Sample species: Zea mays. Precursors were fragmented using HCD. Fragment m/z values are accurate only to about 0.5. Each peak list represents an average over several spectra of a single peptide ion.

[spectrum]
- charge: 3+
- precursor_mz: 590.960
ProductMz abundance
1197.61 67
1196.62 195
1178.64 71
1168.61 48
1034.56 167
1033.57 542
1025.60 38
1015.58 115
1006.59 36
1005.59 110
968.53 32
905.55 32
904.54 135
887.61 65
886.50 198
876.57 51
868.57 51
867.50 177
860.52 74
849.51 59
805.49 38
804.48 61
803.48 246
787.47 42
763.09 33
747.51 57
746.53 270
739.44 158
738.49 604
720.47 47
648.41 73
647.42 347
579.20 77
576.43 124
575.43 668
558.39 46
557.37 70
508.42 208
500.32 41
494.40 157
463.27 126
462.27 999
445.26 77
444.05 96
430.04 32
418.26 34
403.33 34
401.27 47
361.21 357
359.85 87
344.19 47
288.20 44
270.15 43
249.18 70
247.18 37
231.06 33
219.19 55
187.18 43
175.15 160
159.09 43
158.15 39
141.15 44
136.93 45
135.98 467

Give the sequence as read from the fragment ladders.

Precursor m/z = 590.960, charge = 3+, neutral mass = 1769.858 Da.

y series, reading in from the C-terminus, initial value water plus a proton (19.018):
y1 175.15: +156.13 = R
y ion 361.21: +186.06 = maybe W, or A + D, or E + G, or S + V; order not shown
y ion 462.27: +101.06 = T
y ion 575.43: +113.16 = L/I
y ion 738.49: +163.06 = Y
y ion 867.50: +129.01 = E
y ion 968.53: +101.03 = T
y ion 1025.60: +57.07 = G
From the last y ion to the intact peptide (MH+): 745.27 = an unassigned stretch

b series | from N-terminus | start H+ (1.007):
b2 247.18: +246.17 = maybe D + M, or F + V, or M(+15.99) + V; order not shown
b3 403.33: +156.15 = R
b5 647.42: +244.09 = maybe D + E, or F + P, or L/I + M, or M(+15.99) + P; order not shown
b6 746.53: +99.11 = V
b7 803.48: +56.95 = G
b8 904.54: +101.06 = T
b9 1033.57: +129.03 = E
b10 1196.62: +163.05 = Y

From these steps alone: <246.17>R<244.09>VGTEYLT<186.06>R. I and L are not distinguished.

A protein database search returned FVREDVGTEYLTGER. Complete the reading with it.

Gap 246.17 -> FV (246.137)
Gap 244.09 -> ED (244.070)
Gap 186.06 -> GE (186.064)
The peptide's calculated mass is 1769.858 Da.

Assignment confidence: 99%
Peaks accounted for:
175.15: y1
361.21: y3
462.27: y4
575.43: y5
288.20: y5^2
738.49: y6
867.50: y7
968.53: y8
1025.60: y9
763.09: y13^2
247.18: b2
403.33: b3
647.42: b5
746.53: b6
803.48: b7
904.54: b8
1033.57: b9
1196.62: b10
158.15: y1-NH3
344.19: y3-NH3
557.37: y5-H2O
720.47: y6-H2O
849.51: y7-H2O
886.50: b8-H2O
444.05: b8-H2O^2
1015.58: b9-H2O
508.42: b9-H2O^2
1178.64: b10-H2O
219.19: a2
1005.59: a9
135.98: imm Y
463.27: y4 M+1
576.43: y5 M+1
648.41: b5 M+1
739.44: y6 M+1
747.51: b6 M+1
804.48: b7 M+1
868.57: y7 M+1
887.61: b8-H2O M+1
905.55: b8 M+1
1034.56: b9 M+1
1197.61: b10 M+1